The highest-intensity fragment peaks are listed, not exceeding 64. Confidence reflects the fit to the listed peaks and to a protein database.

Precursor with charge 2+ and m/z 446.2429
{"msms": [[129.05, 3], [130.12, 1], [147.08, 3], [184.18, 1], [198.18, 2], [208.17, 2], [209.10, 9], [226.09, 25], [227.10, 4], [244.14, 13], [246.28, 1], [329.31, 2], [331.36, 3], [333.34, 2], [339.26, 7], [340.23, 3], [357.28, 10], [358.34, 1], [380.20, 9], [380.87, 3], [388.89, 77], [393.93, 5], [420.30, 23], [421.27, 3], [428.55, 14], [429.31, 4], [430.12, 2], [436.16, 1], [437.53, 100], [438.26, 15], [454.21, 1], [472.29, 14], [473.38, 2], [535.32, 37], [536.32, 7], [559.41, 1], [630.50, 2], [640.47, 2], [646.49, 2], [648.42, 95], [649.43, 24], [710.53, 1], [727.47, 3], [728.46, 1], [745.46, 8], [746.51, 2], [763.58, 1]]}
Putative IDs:
* DKLDSSVK | high
Molecular formula: C37H66N10O15 | Calculated monoisotopic mass: 890.4709 Da | Error: +0.4 ppm | Bond coverage: 5 of 7 | Taxon: Clostridioides difficile
Peak assignments: p-H2O 2+ at 437.53, y6 at 648.42, y7 2+ at 388.89, y5 at 535.32, b2-H2O at 226.09, y6 isotope at 649.43, y4 at 420.30, b4 at 472.29, b2 at 244.14, b3 at 357.28, b7 at 745.46, y5 isotope at 536.32, b3-H2O at 339.26, y1 at 147.08, y4 isotope at 421.27, y1-H2O at 129.05, b7-H2O at 727.47, b7 isotope at 746.51, b4 isotope at 473.38, b3 isotope at 358.34

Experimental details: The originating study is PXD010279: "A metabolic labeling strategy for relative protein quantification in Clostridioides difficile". The sample was obtained from Clostridioides difficile 630. Conditions of this sample: strain: 630Δerm; material: cells; extract: cytosolic protein fraction; medium: brain heart infusion (BHI) complex medium; time: late exponential phase; internal standard: 15N-labelled cells grown on 15N-CDCM. Proteolysis: trypsin. Note that the data were acquired on LTQ Orbitrap Velos with CID fragmentation. Fragment m/z values are accurate only to about 0.5.